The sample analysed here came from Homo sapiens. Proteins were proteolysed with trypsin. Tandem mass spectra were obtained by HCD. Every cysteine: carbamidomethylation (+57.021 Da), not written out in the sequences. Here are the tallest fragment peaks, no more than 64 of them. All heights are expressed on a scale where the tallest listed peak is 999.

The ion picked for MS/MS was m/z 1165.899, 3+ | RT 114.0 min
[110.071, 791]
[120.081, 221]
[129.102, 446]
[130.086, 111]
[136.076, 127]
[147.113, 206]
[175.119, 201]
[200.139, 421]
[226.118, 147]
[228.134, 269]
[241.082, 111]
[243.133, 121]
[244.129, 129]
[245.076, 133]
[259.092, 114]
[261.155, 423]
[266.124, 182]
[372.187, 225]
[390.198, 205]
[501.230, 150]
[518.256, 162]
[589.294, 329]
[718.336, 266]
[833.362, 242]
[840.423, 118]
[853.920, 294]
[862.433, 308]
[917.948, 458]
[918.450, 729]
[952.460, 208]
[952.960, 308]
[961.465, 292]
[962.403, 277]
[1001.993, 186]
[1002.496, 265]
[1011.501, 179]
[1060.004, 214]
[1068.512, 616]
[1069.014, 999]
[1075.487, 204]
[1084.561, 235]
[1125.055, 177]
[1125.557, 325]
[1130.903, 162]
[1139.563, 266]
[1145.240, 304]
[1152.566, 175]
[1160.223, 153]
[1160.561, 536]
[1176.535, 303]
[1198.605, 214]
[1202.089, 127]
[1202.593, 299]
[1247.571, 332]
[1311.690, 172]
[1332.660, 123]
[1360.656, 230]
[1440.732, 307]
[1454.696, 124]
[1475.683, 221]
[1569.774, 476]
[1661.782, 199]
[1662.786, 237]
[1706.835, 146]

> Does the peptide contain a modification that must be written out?
No, there is none to report.

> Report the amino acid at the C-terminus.
Lysine (K).

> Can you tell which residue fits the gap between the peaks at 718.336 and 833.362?
Peak-to-peak difference 115.026; matches aspartate (D), residue mass 115.027.

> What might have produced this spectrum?
NISEIRELENIEEHQSVDIATLEDEAQENK (confidence 99%)

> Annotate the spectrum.
110.071: imm. H, 129.102: y1-H2O, 130.086: y1-NH3, 147.113: y1, 200.139: a2, 228.134: b2, 241.082: internal EE-H2O, 243.133: internal EI, 244.129: y2-NH3, 245.076: internal ED, 259.092: internal EE, 261.155: y2, 266.124: internal HQ, 372.187: y3-H2O, 390.198: y3, 501.230: y4-NH3, 518.256: y4, 589.294: y5, 718.336: y6, 833.362: y7, 853.920: b14 2+, 917.948: b15 2+, 918.450: b15 2+ M+1, 952.460: b16-H2O 2+, 952.960: b16-NH3 2+, 961.465: b16 2+, 962.403: y8, 1001.993: b17-H2O 2+, 1002.496: b17-H2O 2+ M+1, 1060.004: b18-NH3 2+, 1068.512: b18 2+, 1069.014: b18 2+ M+1, 1075.487: y9, 1084.561: b9, 1125.055: b19 2+, 1125.557: b19 2+ M+1, 1160.223: parent-NH3 3+, 1160.561: parent-NH3 3+ M+1, 1176.535: y10, 1198.605: b10, 1202.089: b21-H2O 2+, 1202.593: b21-NH3 2+, 1247.571: y11, 1311.690: b11, 1360.656: y12, 1440.732: b12, 1475.683: y13, 1569.774: b13, 1661.782: y15, 1662.786: y15 M+1, 1706.835: b14

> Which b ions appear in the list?
b2, b9, b10, b11, b12, b13, b14, b15, b16, b18 and b19.

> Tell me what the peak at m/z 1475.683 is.
The m/z 1475.683 peak is y13, meaning the last 13 residues (DIATLEDEAQENK), charge 1+.

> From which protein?
Structural maintenance of chromosomes protein 6 (SMC6, Q96SB8), residues 720 to 749.